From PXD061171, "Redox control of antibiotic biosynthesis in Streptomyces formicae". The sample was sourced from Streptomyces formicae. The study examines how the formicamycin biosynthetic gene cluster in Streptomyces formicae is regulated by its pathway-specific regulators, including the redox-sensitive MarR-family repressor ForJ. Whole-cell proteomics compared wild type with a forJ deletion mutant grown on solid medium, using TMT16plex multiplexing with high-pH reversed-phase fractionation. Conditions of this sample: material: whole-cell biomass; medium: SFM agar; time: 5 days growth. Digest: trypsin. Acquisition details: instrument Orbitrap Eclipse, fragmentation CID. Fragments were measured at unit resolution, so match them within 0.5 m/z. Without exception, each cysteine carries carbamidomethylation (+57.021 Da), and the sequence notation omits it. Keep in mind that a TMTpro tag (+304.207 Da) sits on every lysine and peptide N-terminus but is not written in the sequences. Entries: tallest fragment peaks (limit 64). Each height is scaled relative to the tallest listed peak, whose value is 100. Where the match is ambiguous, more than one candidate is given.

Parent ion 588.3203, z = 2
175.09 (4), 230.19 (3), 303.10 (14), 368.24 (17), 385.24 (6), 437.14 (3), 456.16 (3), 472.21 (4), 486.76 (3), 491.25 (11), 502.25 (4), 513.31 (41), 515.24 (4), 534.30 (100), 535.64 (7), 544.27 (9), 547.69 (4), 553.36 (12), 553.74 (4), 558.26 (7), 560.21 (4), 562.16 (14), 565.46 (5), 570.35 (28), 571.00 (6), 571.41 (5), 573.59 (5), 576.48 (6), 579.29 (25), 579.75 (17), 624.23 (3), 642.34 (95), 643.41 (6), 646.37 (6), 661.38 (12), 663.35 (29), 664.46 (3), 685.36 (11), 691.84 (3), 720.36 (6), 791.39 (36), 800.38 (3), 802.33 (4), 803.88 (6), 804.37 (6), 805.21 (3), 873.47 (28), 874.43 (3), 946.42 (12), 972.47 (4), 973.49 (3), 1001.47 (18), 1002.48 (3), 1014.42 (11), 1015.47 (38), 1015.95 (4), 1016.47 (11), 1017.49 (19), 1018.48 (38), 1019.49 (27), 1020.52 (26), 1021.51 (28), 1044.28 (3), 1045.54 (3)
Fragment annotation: {"175.09": "y1", "368.24": "y3-NH3", "385.24": "y3", "513.31": "y5", "534.30": "b3", "579.29": "parent-H2O++", "642.34": "y6", "643.41": "y6 13C", "663.35": "b4", "664.46": "b4 13C", "720.36": "b5", "791.39": "b6", "1001.47": "b8", "1002.48": "b8 13C"}
Hits:
- GGDEGAPLR (prob. 99%)
Elemental formula: C43[13C]7H83N13[15N]2O17; Calculated mass: 1174.6267 Da; Precursor error: -0.5 ppm; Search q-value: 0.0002; From protein: Uncharacterized protein (KY5_1824c, A0A291Q5F9); Location: 344-352; Order not fixed by the main ion series: G1-D3, P7-L8